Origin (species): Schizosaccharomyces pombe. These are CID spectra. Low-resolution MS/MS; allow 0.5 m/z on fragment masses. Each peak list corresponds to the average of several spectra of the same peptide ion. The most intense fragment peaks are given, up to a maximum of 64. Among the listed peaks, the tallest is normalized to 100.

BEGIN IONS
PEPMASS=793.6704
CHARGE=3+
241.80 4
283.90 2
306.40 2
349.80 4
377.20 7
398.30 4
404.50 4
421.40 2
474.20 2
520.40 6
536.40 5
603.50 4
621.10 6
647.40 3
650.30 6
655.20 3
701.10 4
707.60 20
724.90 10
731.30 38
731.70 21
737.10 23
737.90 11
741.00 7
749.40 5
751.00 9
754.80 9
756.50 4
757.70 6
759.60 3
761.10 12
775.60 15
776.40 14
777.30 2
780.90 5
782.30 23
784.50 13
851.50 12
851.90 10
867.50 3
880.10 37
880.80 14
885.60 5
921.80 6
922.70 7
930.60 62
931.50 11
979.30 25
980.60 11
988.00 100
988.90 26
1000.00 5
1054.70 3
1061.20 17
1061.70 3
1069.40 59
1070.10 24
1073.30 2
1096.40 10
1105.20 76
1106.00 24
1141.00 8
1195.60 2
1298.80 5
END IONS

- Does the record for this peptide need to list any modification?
  None.

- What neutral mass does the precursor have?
  2377.989 Da [(m/z − 1.00728) × 3].

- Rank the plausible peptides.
  1) VAAYDTGNSSDNIADEENDNHK | secure, 99%

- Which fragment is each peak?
  y3	398.30
y6	756.50
y9++	536.40
y13++	751.00
y15++	851.50
y16++	880.10
y17++	930.60
y18++	988.00
y19++	1069.40
y20++	1105.20
y20+++	737.10
b5	520.40
b12	1195.60
a4	377.20
y12++ or y19-H2O+++	707.60
y20-NH3++ or y20-H2O++	1096.40

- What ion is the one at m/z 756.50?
  m/z 756.50: y6, the last 6 residues (ENDNHK), charge 1+.

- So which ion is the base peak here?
  The signal at m/z 988.00 corresponds to y18++, namely the last 18 residues (DTGNSSDNIADEENDNHK), charge 2+.